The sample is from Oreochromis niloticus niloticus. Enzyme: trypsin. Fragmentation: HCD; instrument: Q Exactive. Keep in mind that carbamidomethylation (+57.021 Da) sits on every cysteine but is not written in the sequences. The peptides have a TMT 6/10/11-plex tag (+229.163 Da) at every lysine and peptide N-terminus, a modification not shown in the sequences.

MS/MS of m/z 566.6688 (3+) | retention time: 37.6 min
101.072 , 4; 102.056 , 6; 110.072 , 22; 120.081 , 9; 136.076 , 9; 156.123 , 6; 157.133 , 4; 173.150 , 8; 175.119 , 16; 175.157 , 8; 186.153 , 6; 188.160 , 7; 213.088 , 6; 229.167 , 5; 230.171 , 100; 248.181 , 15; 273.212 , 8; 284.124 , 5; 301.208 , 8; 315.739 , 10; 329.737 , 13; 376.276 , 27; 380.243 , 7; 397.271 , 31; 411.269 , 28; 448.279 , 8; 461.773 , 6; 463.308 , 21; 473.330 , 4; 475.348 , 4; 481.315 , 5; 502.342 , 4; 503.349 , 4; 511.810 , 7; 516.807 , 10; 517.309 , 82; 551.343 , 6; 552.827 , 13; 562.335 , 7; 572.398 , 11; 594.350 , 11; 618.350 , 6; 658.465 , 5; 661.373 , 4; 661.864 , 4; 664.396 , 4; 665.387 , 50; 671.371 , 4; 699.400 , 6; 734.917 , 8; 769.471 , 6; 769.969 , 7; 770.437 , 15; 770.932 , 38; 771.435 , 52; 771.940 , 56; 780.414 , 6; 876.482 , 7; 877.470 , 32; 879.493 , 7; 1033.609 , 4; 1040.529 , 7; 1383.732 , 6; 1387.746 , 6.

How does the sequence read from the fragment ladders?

The neutral mass calculated from the precursor m/z 566.6688 and charge 3+ is 1696.985 Da.

y ladder (C-terminus first), start = water + proton (19.018):
y1 376.276: +357.258 = K(+229.16)
y2 463.308: +87.032 = S
y3 594.350: +131.042 = M
y4 665.387: +71.037 = A
y5 780.414: +115.027 = D
y6 877.470: +97.056 = P
y7 1040.529: +163.059 = Y
Gap from the last y ion to MH+: 657.46 = possibly A + K(+229.16), after taking off the terminal +229.16 (order not shown)

Stepping through the b ions from the N-terminus, beginning from a proton (1.007):
b1 301.208: +300.201 = A with the terminal +229.16
b2 658.465: +357.257 = K(+229.16)
b 1033.609: +375.144 = residues not identified by this step

The spectrum is assigned to AKYPDAMSK, calculated mass 1696.979 Da.

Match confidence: high
Labelled peaks:
imm(Y)	136.08
cleaved tag	230.17
a1	273.21
internal-PDA	284.12
b1	301.21
b2++	329.74
y1	376.28
b3++	411.27
y2	463.31
b5++	517.31
b6++	552.83
y3	594.35
b7++	618.35
b2	658.47
b8++	661.86
y4	665.39
y8++	699.40
y5	780.41
y6	877.47
b5	1033.61
y7	1040.53